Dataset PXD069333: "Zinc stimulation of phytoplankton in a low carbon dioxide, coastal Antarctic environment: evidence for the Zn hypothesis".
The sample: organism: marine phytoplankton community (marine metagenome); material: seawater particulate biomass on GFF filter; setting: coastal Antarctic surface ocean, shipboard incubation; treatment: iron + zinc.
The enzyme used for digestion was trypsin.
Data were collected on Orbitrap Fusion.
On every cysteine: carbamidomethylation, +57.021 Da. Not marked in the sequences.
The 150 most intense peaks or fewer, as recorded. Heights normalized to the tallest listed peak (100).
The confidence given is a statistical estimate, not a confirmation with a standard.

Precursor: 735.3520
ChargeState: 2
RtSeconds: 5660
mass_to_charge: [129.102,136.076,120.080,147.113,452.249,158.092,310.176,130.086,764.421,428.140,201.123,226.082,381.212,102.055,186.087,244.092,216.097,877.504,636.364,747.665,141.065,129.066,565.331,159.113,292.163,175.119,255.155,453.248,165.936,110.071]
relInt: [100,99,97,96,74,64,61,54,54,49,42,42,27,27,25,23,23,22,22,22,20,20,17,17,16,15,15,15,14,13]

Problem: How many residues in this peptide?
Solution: Residue count: 13.

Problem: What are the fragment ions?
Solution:
102.055	a1
129.102	y1-H2O
130.086	y1-NH3
136.076	imm. Y
147.113	y1
216.097	a2
226.082	b2-H2O
244.092	b2
292.163	y2-H2O
310.176	y2
381.212	y3
428.140	b4-H2O
452.249	y4
453.248	y4 13C
565.331	y5
636.364	y6
764.421	y7
877.504	y8

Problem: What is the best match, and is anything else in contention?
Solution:
1. ENSDM[Oxidation]LQAIAAYK (0.99)

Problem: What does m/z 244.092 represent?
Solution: Ion b2 is the peak at m/z 244.092: the first 2 residues (EN), charge 1+.